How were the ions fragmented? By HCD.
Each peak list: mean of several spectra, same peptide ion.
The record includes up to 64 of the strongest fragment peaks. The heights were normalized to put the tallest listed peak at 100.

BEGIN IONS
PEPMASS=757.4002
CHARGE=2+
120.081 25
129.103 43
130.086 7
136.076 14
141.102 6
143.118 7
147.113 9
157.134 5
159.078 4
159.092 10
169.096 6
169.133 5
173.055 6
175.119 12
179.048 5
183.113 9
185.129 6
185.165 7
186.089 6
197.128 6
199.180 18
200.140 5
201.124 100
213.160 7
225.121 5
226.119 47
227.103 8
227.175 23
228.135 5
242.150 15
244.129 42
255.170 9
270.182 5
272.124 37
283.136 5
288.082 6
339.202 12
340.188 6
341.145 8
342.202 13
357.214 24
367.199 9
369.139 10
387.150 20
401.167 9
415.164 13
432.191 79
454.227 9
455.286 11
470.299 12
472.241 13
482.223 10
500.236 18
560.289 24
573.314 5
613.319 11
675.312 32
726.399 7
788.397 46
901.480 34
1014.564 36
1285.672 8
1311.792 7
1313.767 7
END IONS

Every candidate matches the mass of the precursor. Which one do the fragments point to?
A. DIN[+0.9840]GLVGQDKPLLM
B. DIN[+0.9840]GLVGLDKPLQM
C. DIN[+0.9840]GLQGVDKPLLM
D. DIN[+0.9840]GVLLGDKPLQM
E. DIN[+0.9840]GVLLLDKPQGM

Candidate E, DIN[+0.9840]GVLLLDKPQGM. The b and y ion matches total 4 for A, 4 for B, 2 for C, 8 for D and 11 for E.

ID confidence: 0.99
Peak identities: 173.055 (internal-N[+0.9840]G); 185.165 (internal-VL-CO); 186.089 (internal-QG); 199.180 (internal-LL-CO); 201.124 (a2); 213.160 (internal-VL); 226.119 (internal-PQ); 227.175 (internal-LL); 244.129 (internal-DK); 270.182 (internal-GVL); 272.124 (internal-N[+0.9840]GV); 283.136 (internal-PQG); 342.202 (internal-LLD); 357.214 (internal-LDK); 401.167 (b4); 415.164 (y4-NH3); 432.191 (y4); 455.286 (internal-LLLD); 470.299 (internal-LLDK); 472.241 (a5); 482.223 (b5-H2O); 500.236 (b5); 560.289 (y5); 613.319 (b6); 675.312 (y6); 726.399 (b7); 788.397 (y7); 901.480 (y8); 1014.564 (y9); 1285.672 (y12)